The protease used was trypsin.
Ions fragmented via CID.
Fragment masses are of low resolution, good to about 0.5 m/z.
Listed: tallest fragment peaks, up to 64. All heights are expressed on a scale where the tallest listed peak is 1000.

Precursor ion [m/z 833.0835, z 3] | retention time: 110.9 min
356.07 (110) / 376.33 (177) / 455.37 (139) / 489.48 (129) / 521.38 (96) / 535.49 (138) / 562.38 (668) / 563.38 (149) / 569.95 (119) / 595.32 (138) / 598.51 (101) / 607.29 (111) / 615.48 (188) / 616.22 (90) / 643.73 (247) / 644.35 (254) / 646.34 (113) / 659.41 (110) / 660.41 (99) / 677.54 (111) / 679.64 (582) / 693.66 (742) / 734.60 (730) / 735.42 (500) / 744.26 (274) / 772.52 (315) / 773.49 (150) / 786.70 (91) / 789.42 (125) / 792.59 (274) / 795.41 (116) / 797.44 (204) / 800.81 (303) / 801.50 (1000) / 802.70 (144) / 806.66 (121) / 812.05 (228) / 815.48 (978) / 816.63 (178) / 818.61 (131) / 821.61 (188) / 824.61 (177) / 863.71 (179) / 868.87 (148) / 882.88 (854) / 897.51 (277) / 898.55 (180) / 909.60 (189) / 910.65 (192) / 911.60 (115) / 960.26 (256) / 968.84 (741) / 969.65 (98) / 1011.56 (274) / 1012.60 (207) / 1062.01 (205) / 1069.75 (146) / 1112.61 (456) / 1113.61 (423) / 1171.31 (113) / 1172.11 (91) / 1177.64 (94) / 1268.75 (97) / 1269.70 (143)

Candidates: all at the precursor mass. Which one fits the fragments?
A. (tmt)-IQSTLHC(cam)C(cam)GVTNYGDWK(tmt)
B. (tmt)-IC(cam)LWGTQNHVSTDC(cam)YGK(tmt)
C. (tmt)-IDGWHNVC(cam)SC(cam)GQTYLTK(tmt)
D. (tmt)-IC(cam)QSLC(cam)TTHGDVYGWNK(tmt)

Answer: A

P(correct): 0.99
Interpreted peaks:
  376.33 y(1) +K(tmt)
  562.38 y(2) +W
  677.54 y(3) +D
  734.60 y(4) +G
  897.51 y(5) +Y
  1011.56 y(6) +N
  1112.61 y(7) +T
  1268.75 y(9) +GV
  863.71 y(12)^2 +HC(cam)C(cam)
  659.41 b(4)
  772.52 b(5) +L
  909.60 b(6) +H
  455.37 b(6)^2
  535.49 b(7)^2 +C(cam)
  615.48 b(8)^2 +C(cam)
  693.66 b(10)^2 +GV
  744.26 b(11)^2 +T
  800.81 b(12)^2 +N
  882.88 b(13)^2 +Y
  968.84 b(15)^2 +GD
  563.38 y(2)+i
  773.49 b(5)+i
  898.55 y(5)+i
  1012.60 y(6)+i